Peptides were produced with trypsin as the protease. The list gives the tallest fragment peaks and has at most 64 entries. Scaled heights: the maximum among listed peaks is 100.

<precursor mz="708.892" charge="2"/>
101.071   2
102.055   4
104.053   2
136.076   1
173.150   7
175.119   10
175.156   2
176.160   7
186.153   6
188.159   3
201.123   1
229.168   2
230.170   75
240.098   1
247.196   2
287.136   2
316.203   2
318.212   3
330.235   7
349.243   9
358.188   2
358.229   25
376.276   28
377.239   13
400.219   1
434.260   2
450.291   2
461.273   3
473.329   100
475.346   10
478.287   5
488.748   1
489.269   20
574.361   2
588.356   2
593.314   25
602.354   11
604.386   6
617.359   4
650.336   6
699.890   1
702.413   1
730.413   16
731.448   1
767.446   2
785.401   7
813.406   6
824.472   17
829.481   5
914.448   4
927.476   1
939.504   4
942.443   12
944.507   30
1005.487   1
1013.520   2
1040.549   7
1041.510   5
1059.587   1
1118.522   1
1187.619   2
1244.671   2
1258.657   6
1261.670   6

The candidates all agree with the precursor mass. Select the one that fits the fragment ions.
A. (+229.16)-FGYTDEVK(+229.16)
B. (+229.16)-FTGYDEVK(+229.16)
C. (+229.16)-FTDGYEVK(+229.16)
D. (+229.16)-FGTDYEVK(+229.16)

(+229.16)-FTDGYEVK(+229.16) (C). b and y ions with a match: 9 for A, 10 for B, 14 for C and 11 for D.

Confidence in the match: secure
Peak labels: 230.17 (tag ion), 376.28 (y1), 593.31 (b3), 824.47 (y5), 377.24 (b1), 942.44 (b6), 475.35 (y2), 349.24 (a1), 1040.55 (y7), 785.40 (a5), 604.39 (y3), 813.41 (b5), 650.34 (b4), 1041.51 (b7), 478.29 (b2), 939.50 (y6), 102.06 (imm(E)), 914.45 (a6), 450.29 (a2), 767.45 (y4), 1013.52 (a7), 136.08 (imm(Y)), 699.89 (precursor-H2O^2)